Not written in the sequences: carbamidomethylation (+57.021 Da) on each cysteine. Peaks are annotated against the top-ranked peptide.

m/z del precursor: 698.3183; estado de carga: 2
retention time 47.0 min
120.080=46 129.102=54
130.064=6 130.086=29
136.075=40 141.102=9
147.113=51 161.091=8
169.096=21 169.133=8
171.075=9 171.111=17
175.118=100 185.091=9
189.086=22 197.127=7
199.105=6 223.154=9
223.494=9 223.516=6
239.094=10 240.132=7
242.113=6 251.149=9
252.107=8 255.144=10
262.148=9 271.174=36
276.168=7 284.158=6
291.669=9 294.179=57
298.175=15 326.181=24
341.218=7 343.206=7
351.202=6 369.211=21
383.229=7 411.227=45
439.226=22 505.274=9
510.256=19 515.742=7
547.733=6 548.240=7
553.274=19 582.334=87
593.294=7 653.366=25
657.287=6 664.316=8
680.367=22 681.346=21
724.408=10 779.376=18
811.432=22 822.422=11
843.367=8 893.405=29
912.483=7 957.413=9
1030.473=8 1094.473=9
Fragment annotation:
* 147.113 = y1 +K
* 294.179 = y2 +F
* 510.256 = y4 +SE
* 657.287 = y5 +M[Oxidation]
* 843.367 = y6 +W
* 957.413 = y7 +N
* 1094.473 = y8 +H
* 547.733 = y8(2+)
* 189.086 = b2 +ST
* 439.226 = b4 +LH
* 553.274 = b5 +N
* 129.102 = y1-H2O
* 130.086 = y1-NH3
* 276.168 = y2-H2O
* 593.294 = y5-CH4SO
* 1030.473 = y8-CH4SO
* 515.742 = y8-CH4SO(2+)
* 171.075 = b2-H2O
* 284.158 = b3-H2O
* 161.091 = a2
* 120.080 = imm(F)
* 548.240 = y8(2+)+i
Call: STLHNWM[Oxidation]SEFK
Probability correct: 99%
Modifications: oxidation on M7 | Molecular formula: C62H90N16O19S | Monoisotopic mass: 1394.6289 Da | Error: -4.9 ppm | Protein: SWI/SNF-related matrix-associated actin-dependent regulator of chromatin subfamily A member 5 (Smarca5, Q91ZW3) | Position in protein: 238-248 | Taxon: Mus musculus | Precursor neutral mass: 1394.622 Da

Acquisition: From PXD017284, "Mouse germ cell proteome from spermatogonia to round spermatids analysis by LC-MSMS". The sample derives from Mus musculus. Sample conditions: material: male germ cells; fraction: fraction 4. The proteins were cleaved with trypsin. Fragment spectra were generated by HCD and measured on Q Exactive HF.